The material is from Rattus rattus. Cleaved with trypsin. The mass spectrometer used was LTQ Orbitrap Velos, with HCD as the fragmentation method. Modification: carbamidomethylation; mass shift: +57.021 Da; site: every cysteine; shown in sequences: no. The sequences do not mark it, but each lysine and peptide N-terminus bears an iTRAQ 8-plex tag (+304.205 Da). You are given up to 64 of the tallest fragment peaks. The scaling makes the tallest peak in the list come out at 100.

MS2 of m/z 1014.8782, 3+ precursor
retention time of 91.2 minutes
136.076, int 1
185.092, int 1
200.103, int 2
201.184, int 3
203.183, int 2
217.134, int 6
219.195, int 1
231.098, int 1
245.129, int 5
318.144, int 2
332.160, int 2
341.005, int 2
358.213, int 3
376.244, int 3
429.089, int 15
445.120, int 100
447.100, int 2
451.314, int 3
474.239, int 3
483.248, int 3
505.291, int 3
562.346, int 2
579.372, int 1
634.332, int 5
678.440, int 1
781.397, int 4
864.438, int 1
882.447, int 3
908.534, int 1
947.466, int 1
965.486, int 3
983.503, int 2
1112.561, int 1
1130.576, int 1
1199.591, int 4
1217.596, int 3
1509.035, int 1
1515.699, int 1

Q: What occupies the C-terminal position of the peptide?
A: Lysine [K].

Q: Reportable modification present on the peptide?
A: No.

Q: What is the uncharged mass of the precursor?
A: Multiplying (m/z − 1.00728) by 3 gives a neutral mass of 3041.613 Da.

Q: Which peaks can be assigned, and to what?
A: imm Y 136.076, int. FSP 332.160, int. PFL 358.213, b1 376.244, y1 451.314, b2 505.291, y2-17 562.346, y2 579.372, b3 634.332, y3 678.440, b4 781.397, b5-18 864.438, b5 882.447, y5 908.534, b6-18 965.486, b6 983.503, b7-18 1112.561, b7 1130.576, b8-18 1199.591, b8 1217.596

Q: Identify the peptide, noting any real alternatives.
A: {"AEEFTTFSPFLVAQYVTEVQK": "99%"}

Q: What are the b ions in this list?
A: b1, b2, b3, b4, b5, b6, b7 and b8.

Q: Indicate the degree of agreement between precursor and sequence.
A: We calculate m/z 1014.8810, so the error is -2.7 ppm.

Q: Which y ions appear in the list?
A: y1, y2, y3 and y5.

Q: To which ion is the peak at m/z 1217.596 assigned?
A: m/z 1217.596 = b8; the first 8 residues (AEEFTTFS), charge 1+.